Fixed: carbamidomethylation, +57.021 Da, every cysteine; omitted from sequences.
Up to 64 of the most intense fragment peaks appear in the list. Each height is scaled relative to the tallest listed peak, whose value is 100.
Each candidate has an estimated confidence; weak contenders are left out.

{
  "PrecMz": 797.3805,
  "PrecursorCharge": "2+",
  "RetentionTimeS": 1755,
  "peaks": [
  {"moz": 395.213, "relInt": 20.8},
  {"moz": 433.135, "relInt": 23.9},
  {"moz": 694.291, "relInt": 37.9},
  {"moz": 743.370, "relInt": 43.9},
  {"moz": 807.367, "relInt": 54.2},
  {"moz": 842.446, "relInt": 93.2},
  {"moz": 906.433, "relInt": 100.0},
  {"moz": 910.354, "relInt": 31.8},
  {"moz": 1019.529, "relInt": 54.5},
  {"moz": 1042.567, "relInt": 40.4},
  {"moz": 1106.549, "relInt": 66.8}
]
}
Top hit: ETEQSIVLNEM(+15.99)ER
Posterior probability: 90%
Could also be: none close
Calculated mass: 1592.7352 Da
Error: +7.1 ppm
Explained intensity: 63%
Bonds covered: 5 of 12
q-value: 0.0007
Precursor neutral mass: 1592.746 Da
Peak labels:
y5: 694.29
y6 +L: 807.37
y7 +V: 906.43
y8 +I: 1019.53
y9 +S: 1106.55
y6-CH4SO: 743.37

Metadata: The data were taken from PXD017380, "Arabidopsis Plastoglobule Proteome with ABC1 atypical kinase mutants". The sample material stems from Arabidopsis thaliana. Thylakoids pelleted from leaf homogenate; plastoglobules released by sonication and floated on sucrose, lyophilized; SDS-PAGE, lanes cut into 7 or 9 slices, in-gel trypsin digestion; label-free nano-LC-MS/MS on Q Exactive. Experimental condition: strain: Col-0; time: 2.5 weeks growth; medium: soil, 16 hour photoperiod. Digestion of the proteins employed trypsin. Instrument: Q Exactive.